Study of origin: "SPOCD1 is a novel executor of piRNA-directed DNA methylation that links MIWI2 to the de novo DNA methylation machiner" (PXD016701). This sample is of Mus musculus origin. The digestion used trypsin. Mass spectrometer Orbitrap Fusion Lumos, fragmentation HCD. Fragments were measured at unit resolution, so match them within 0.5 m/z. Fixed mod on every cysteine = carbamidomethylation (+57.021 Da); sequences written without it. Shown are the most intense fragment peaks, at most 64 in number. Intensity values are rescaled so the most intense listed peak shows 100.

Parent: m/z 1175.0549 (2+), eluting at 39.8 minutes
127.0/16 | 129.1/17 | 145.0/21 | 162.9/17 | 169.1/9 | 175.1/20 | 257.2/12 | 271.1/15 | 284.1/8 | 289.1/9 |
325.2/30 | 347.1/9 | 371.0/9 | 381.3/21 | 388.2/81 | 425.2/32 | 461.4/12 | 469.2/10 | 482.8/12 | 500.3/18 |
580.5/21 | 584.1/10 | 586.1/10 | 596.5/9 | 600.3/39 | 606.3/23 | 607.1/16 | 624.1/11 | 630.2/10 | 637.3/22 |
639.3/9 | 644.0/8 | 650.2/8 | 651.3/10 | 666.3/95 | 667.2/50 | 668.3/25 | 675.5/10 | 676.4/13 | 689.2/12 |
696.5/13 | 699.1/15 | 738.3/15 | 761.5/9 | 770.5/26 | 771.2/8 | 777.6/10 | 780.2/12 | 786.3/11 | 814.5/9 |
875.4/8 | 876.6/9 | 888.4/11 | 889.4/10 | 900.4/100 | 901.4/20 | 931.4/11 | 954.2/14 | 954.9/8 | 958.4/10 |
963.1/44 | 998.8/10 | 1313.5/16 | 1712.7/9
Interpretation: KKPAPDAQAESGPGDGGGEPDGGVR
Conf.: secure, 99%
Monoisotopic mass: 2348.0993 Da | Bond coverage: 10 of 24 | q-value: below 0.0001 | Taxon: Mus musculus | Neutral mass: 2348.095 Da | Order not shown by the fragments: P3-A4, P5-D6, A7-E10, S11-P13, G14-D15, G18-E19, P20-D21, G22-V24
Peaks accounted for: y10 (900.4), y4 (388.2), y21^2 (963.1), y6 (600.3), b4 (425.2), b6 (637.3), y1 (175.1), y10+i (901.4), y15 (1313.5), b2 (257.2), y8 (786.3), y19 (1712.7), b13^2 (639.3), b19^2 (875.4)